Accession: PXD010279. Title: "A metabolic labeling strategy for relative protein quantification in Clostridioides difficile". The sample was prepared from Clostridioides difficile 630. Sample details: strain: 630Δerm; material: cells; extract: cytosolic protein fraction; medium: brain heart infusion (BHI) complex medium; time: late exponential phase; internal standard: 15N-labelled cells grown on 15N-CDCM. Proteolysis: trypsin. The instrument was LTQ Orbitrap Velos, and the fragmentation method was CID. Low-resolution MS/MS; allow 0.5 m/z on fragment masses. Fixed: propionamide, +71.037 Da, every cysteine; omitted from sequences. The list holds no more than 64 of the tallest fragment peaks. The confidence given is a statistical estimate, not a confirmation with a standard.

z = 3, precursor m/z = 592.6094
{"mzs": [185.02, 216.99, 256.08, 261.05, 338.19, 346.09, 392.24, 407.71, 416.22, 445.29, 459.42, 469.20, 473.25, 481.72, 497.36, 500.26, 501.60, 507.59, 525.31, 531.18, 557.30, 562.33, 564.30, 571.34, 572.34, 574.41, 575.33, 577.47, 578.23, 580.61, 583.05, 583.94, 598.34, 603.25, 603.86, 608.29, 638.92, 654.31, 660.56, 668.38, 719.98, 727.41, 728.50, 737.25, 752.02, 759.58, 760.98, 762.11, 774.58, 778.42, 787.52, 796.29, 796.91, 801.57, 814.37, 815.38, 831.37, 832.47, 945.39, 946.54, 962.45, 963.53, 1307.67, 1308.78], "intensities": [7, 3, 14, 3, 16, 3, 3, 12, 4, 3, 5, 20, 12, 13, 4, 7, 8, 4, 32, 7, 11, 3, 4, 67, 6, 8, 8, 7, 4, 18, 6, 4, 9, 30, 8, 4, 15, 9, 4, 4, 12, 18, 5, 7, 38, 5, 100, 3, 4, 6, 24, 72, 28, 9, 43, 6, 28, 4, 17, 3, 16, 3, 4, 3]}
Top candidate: AIAPFAPYMSEEMYR
Estimated probability: 99%
Mods: none | Error: +0.3 ppm | Bonds covered: 12 of 14 | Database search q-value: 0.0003 | Source protein: Isoleucine--tRNA ligase (ileS, Q182V2) | Residues: 755-769 | Neutral mass: 1774.806 Da | Order taken from the database: A1-I2, P4-F5
Fragment ions: 338.19 y2; 469.20 y3; 598.34 y4; 727.41 y5; 814.37 y6; 945.39 y7; 603.25 y9^2; 638.92 y10^2; 760.98 y12^2; 796.29 y13^2; 185.02 b2; 256.08 b3; 500.26 b5; 571.34 b6; 668.38 b7; 831.37 b8; 416.22 b8^2; 962.45 b9; 481.72 b9^2; 525.31 b10^2; 1307.67 b12; 654.31 b12^2; 719.98 b13^2; 801.57 b14^2; 752.02 y12-18^2; 787.52 y13-18^2; 407.71 y6^2 or b8-18^2; 572.34 b6 isotope; 728.50 y5 isotope; 815.38 y6 isotope; 832.47 b8 isotope; 946.54 y7 isotope; 963.53 b9 isotope; 1308.78 b12 isotope